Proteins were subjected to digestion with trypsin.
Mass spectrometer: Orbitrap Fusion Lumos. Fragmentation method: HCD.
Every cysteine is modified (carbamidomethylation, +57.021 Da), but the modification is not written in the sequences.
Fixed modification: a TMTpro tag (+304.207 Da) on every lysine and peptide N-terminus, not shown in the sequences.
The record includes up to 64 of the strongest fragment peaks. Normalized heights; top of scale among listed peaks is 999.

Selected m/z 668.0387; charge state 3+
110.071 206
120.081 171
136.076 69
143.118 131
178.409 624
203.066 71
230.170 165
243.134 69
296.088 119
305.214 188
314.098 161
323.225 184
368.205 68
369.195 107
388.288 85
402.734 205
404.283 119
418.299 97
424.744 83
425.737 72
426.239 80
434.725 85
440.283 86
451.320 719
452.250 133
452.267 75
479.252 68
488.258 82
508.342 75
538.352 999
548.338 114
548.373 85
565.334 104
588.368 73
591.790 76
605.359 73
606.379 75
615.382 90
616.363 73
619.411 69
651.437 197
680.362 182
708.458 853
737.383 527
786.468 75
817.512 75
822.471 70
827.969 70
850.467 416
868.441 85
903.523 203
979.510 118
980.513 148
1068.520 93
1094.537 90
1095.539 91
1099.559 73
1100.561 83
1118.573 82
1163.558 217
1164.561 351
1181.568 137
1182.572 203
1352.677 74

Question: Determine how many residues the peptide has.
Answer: Peptide length = 13 residues.

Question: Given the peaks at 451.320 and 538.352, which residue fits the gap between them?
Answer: It works out to 87.032, which fits serine (S) (residue mass 87.032).

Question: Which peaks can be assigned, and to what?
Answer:
203.07 → int. DS
243.13 → int. LE
305.21 → whole tag
451.32 → y1
452.25 → b1
538.35 → y2
565.33 → b2
616.36 → b3-CH4SO
651.44 → y3
680.36 → b3
708.46 → y4
737.38 → b4
786.47 → b5-CH4SO
822.47 → a5
850.47 → b5
979.51 → b6
1094.54 → b7
1095.54 → b7 isotope
1163.56 → b8-H2O
1181.57 → b8

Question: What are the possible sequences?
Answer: M[Oxidation]LN[Deamidated]GLEDSIGLSK (99%)

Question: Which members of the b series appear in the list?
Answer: b1, b2, b3, b4, b5, b6, b7 and b8.

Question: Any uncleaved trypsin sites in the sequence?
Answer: Missed cleavages: none.

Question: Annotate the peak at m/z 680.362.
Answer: That peak, m/z 680.362, is b3: the first 3 residues (MLN), charge 1+.

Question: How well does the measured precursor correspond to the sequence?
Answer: The m/z should be 668.0389 in theory, so the error is -0.3 ppm.